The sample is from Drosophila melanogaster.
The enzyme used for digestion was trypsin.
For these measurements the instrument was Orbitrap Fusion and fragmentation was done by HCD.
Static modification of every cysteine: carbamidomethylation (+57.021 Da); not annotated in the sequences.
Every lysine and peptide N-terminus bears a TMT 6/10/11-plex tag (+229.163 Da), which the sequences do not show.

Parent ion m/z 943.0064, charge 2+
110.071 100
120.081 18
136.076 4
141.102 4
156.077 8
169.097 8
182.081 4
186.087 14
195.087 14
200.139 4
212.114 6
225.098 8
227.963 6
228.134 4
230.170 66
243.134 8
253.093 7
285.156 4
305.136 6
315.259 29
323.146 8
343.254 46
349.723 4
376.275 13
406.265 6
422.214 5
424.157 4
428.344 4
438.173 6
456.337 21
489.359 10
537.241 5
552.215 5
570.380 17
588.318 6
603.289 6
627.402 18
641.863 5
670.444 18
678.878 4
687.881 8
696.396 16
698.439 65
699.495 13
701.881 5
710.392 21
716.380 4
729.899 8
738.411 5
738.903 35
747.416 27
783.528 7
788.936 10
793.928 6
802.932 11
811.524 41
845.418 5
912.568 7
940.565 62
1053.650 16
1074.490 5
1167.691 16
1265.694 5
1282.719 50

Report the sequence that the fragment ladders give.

For precursor m/z 943.0064 and charge 2+: neutral mass 1883.998 Da.

With water plus a proton (19.018) as the starting point, the y ladder from the C-terminus reads:
y1 182.081: +163.063 = Y
y 603.289: +421.208 = an open gap
y 1074.490: +471.201 = an open gap
The last y ion falls 810.52 short of MH+, which corresponds to an open gap

b series | from N-terminus | start H+ (1.007):
b1 343.254: +342.247 = L/I with the terminal +229.16
b2 456.337: +113.083 = L/I
b3 570.380: +114.043 = N
b4 627.402: +57.022 = G
b5 698.439: +71.037 = A
b6 811.524: +113.085 = L/I
b7 940.565: +129.041 = E
b8 1053.650: +113.085 = L/I
b9 1167.691: +114.041 = N
b10 1282.719: +115.028 = D

From these steps alone: LLNGALELND<421.208>Y. Mass does not tell L from I, so L stands for either.

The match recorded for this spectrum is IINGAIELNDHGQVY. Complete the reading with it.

The gap of 421.208 is HGQV, calculated 421.207.
The peptide's calculated mass is 1883.994 Da.

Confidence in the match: 0.99
Peak annotations: 110.071 -> H immonium | 136.076 -> Y immonium | 182.081 -> y1 | 186.087 -> int. GQ | 195.087 -> int. HG | 200.139 -> int. IN-CO | 225.098 -> int. DH-CO | 228.134 -> int. IN | 230.170 -> intact tag | 243.134 -> int. IE | 253.093 -> int. DH | 285.156 -> int. ING | 315.259 -> a1 | 323.146 -> int. HGQ | 343.254 -> b1 | 422.214 -> int. HGQV | 424.157 -> int. NDHG | 428.344 -> a2 | 438.173 -> int. DHGQ | 456.337 -> b2 | 570.380 -> b3 | 603.289 -> y5 | 627.402 -> b4 | 670.444 -> a5 | 698.439 -> b5 | 701.881 -> b11-NH3^2 | 710.392 -> b11^2 | 729.899 -> b12-H2O^2 | 738.903 -> b12^2 | 783.528 -> a6 | 793.928 -> b13-H2O^2 | 802.932 -> b13^2 | 811.524 -> b6 | 912.568 -> a7 | 940.565 -> b7 | 1053.650 -> b8 | 1074.490 -> y9 | 1167.691 -> b9 | 1265.694 -> b10-NH3 | 1282.719 -> b10